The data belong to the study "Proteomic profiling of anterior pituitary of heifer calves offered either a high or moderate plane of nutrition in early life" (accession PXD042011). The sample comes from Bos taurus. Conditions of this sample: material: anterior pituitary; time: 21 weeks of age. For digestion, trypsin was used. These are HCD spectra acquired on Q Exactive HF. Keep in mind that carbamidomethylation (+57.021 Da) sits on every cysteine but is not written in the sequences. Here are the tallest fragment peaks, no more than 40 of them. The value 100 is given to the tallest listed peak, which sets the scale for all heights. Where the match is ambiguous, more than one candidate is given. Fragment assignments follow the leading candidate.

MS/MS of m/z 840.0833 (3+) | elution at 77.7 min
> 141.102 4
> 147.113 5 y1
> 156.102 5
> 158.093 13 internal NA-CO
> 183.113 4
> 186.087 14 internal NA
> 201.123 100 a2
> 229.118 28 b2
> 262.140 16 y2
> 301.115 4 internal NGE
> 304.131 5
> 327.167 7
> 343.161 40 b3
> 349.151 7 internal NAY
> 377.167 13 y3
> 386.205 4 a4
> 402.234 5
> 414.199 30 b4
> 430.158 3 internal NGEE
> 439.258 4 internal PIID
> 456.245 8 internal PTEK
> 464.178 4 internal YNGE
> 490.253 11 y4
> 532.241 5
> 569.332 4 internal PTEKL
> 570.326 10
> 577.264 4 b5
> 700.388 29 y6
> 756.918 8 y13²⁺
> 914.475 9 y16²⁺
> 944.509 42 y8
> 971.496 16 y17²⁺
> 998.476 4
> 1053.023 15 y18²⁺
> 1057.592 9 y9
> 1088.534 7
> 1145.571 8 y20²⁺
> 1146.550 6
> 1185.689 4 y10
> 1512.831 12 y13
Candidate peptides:
1. DINAYNGEEPTEKLPFPIIDDK (prob. 99%)
Formula: C113H172N26O39
Theoretical neutral mass: 2517.2275 Da
Precursor error: +0.2 ppm
Backbone bonds with an ion: 14 of 21
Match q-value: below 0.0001
Protein: Peroxiredoxin-6 (PRDX6, O77834)
Location: 85-106
Protein's organism: Bos taurus
Measured neutral mass: 2517.228 Da
Order not fixed by the main ion series: D1-I2, G7-E9, P10-E12, P15-F16, P17-I18